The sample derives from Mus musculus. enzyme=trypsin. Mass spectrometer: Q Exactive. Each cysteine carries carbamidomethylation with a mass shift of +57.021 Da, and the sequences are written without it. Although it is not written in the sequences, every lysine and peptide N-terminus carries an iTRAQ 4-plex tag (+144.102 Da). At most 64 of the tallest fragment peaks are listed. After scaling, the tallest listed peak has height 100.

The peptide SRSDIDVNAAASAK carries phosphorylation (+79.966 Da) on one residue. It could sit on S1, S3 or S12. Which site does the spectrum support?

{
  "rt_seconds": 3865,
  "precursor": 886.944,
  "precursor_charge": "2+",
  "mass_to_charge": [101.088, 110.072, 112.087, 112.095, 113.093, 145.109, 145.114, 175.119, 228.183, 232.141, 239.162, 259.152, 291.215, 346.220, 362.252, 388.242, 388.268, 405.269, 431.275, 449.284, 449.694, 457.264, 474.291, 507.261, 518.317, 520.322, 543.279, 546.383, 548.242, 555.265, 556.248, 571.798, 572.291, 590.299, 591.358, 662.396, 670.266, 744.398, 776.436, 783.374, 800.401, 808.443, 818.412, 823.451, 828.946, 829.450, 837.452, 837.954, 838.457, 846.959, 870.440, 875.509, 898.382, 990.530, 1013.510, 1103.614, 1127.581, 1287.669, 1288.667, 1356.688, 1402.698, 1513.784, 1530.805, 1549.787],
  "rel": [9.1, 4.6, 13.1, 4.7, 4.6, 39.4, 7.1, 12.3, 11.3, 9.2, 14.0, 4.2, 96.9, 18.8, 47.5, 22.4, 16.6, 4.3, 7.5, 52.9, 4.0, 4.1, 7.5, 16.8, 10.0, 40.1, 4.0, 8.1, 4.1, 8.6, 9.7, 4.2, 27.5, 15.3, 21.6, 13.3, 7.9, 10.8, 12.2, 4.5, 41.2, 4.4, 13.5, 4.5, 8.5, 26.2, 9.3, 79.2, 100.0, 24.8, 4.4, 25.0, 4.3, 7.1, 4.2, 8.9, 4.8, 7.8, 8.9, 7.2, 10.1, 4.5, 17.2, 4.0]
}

S3 is the site: SRS(+79.97)DIDVNAAASAK. Modification at S3 explains b1 at 232.141 and b2 at 388.242; modification at S1 does not. y3 at 449.284, y4 at 520.322 and y8 at 875.509 will fit S3 but will not fit S12.

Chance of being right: 99%
Annotated peaks: [(112.087, "imm(R-NH3)"), (145.109, "intact tag"), (232.141, "b1"), (291.215, "y1"), (362.252, "y2"), (388.242, "b2"), (431.275, "y3-H2O"), (449.284, "y3"), (457.264, "b3-H3PO4"), (507.261, "b8-H3PO4^2"), (520.322, "y4"), (556.248, "b8^2"), (572.291, "b4-H3PO4"), (591.358, "y5"), (662.396, "y6"), (670.266, "b4"), (776.436, "y7"), (800.401, "b6-H3PO4"), (837.954, "p-H3PO4^2"), (838.457, "p-H3PO4^2 iso1"), (875.509, "y8"), (898.382, "b6"), (990.530, "y9"), (1013.510, "b8-H3PO4"), (1103.614, "y10"), (1287.669, "y12-H3PO4"), (1288.667, "y12-H3PO4 iso1")]